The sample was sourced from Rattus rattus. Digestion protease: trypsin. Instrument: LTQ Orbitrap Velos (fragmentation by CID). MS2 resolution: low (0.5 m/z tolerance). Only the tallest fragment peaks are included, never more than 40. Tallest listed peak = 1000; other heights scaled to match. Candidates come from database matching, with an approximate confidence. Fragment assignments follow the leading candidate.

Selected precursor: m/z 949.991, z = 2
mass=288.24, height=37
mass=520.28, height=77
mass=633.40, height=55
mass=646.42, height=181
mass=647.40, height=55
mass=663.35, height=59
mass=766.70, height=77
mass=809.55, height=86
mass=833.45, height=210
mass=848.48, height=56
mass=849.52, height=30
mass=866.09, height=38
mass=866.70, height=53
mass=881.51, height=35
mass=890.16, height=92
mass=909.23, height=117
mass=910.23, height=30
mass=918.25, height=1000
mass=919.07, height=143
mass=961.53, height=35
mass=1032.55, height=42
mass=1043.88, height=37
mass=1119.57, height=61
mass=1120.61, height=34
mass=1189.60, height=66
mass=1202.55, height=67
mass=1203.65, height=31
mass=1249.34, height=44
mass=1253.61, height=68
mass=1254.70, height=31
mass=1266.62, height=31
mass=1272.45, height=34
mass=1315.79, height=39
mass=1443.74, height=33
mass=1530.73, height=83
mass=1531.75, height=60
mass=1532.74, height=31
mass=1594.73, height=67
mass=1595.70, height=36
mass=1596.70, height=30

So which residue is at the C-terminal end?
R (arginine).

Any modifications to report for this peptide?
Yes. Modification entry: an iTRAQ 8-plex tag on the N-terminus and oxidation on M5.

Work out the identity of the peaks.
646.42 = y5 | 520.28 = b3 | 1253.61 = b10 | 1119.57 = y10 | 848.48 = y7 | 647.40 = y5 13C | 633.40 = b4 | 1032.55 = y9 | 961.53 = y8 | 1254.70 = b10 13C | 1266.62 = y11

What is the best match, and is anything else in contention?
(itraq8)-SGAIM(ox)SALSDTEIQR (confidence 0.99)

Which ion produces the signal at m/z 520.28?
m/z 520.28 corresponds to b3, i.e. the first 3 residues (SGA), charge 1+.